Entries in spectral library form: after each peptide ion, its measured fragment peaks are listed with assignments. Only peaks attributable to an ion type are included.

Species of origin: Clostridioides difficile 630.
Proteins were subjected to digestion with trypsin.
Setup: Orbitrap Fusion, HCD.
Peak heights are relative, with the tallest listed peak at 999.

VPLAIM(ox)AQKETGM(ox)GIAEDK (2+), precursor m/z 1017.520
169.133 355 a2
197.128 481 b2
262.139 500 y2
282.181 798 int. PLA
310.213 357 b3
332.165 162 int. AIM(ox)
353.255 406 a4
373.171 351 y3-H2O
381.249 999 b4
391.187 153 y3
395.266 395 int. PLAI
462.220 684 y4
466.338 362 a5
494.333 385 b5
542.299 187 int. PLAIM(ox)
632.324 266 y6
779.363 150 y7
985.518 212 parent-CH4SO^2
986.019 445 parent-CH4SO^2 iso1
1130.567 228 y11-CH4SO
1194.584 231 y11
1329.673 287 y13-CH4SO
1393.673 230 y13
1476.693 187 y14-CH4SO
1477.707 207 y14-CH4SO iso1
ID confidence: firm

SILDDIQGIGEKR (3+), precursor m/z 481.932
173.128 999 a2
175.119 94 y1
201.123 335 b2
229.120 61 int. LD
231.062 60 int. DD
303.215 125 y2
344.145 419 int. LDD
489.282 230 y4
659.387 467 y6
770.429 133 y7-NH3
787.444 338 y7
900.522 87 y8
ID confidence: firm

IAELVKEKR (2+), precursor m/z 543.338
157.133 341 a2
175.120 454 y1
185.128 586 b2
201.087 149 int. AE
303.215 444 y2
314.170 677 b3
427.256 147 b4
432.257 240 y3
442.273 226 y7-H2O^2
451.277 273 y7^2
486.797 999 y8^2
560.353 694 y4
659.419 777 y5
772.508 421 y6
901.550 685 y7
972.588 216 y8
ID confidence: firm

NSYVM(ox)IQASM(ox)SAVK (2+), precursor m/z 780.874
147.112 125 y1
174.087 186 a2
184.071 49 b2-H2O
202.082 344 b2
223.108 70 int. SY-CO
233.132 136 int. M(ox)I-CO
235.144 138 int. YV-CO
242.149 52 int. IQ
246.181 92 y2
247.111 170 int. VM(ox)
251.102 73 int. SY
261.128 60 int. M(ox)I
263.138 88 int. YV
317.218 83 y3
337.151 66 a3
347.134 356 b3-H2O
348.120 112 b3-NH3
350.171 48 int. SYV
365.145 999 b3
389.187 81 int. M(ox)IQ
393.146 56 int. ASM(ox)S
404.250 157 y4
410.172 163 int. YVM(ox)
464.214 136 b4
547.254 92 b5-CH4SO
551.290 96 y5
574.316 185 y6-CH4SO
594.219 73 b5-NH3
638.319 234 y6
645.360 235 y7-CH4SO
709.354 347 y7
773.414 234 y8-CH4SO
820.387 149 y8-NH3
837.411 379 y8
886.498 301 y9-CH4SO
950.500 328 y9
1033.536 428 y10-CH4SO
1097.531 192 y10
1196.603 96 y11
ID confidence: firm